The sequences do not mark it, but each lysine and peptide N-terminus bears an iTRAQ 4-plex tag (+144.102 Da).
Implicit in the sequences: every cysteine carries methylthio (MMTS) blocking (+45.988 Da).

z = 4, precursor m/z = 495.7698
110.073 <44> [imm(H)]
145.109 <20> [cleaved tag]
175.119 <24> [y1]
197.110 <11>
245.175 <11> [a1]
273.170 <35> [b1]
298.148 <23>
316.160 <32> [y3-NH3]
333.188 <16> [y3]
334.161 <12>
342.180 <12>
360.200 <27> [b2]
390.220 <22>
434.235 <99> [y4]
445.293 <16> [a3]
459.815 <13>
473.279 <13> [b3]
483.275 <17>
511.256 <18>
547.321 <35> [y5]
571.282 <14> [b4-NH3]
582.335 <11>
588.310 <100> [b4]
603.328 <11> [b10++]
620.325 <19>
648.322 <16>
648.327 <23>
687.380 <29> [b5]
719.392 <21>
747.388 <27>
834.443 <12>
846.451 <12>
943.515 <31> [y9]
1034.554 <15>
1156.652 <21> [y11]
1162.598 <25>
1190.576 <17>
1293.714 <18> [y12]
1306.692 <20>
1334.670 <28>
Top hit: QSIDVHGRPAEVITTGR
Match probability: 99%
PTMs: only the fixed ones
Formula: C81[13C]3H142N27[15N]O27
Calculated mass: 1979.0670 Da
Share of listed intensity explained: 62%
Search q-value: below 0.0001
Taxon: Acidithiobacillus ferrooxidans
Precursor neutral mass: 1979.050 Da

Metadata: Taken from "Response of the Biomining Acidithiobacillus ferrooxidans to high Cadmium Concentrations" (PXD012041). The sample derives from Acidithiobacillus ferrooxidans ATCC 53993. Cleaved with trypsin. Recorded on TripleTOF 5600.